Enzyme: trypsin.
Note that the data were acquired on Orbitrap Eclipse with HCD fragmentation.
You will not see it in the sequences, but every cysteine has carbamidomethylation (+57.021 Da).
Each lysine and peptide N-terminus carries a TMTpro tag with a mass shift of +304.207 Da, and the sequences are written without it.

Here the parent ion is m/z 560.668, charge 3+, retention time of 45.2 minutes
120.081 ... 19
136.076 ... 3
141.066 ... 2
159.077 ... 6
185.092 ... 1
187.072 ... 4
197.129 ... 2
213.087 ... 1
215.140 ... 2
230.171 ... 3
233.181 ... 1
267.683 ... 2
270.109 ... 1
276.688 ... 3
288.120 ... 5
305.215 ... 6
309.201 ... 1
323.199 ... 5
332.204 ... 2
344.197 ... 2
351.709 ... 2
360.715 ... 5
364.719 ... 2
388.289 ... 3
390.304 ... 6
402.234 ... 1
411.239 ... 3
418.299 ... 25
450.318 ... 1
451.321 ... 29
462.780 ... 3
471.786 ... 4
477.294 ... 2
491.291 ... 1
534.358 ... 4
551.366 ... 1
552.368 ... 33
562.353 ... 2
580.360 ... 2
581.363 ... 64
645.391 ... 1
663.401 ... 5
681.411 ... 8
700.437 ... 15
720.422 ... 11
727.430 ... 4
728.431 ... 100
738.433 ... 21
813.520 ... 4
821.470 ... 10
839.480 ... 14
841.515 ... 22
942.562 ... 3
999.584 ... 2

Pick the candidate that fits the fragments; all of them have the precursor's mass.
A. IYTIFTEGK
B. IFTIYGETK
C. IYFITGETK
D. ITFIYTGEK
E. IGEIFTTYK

C, which is IYFITGETK.

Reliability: 99%
Fragment assignments: imm. F = 120.081, imm. Y = 136.076, internal-TG-H2O = 141.066, internal-TG = 159.077, internal-GE = 187.072, internal-IT-H2O = 197.129, internal-IT = 215.140, y2-H2O++ = 267.683, internal-TGE-H2O = 270.109, y2++ = 276.688, internal-TGE = 288.120, tag ion = 305.215, y3-H2O++ = 332.204, y4-H2O++ = 360.715, a1 = 390.304, y5-H2O++ = 411.239, b1 = 418.299, y1 = 451.321, y2-H2O = 534.358, y2 = 552.368, b2 = 581.363, y3-H2O = 663.401, y3 = 681.411, a3 = 700.437, y4-H2O = 720.422, b3 = 728.431, y4 = 738.433, a4 = 813.520, y5-H2O = 821.470, y5 = 839.480, b4 = 841.515, b5 = 942.562, b6 = 999.584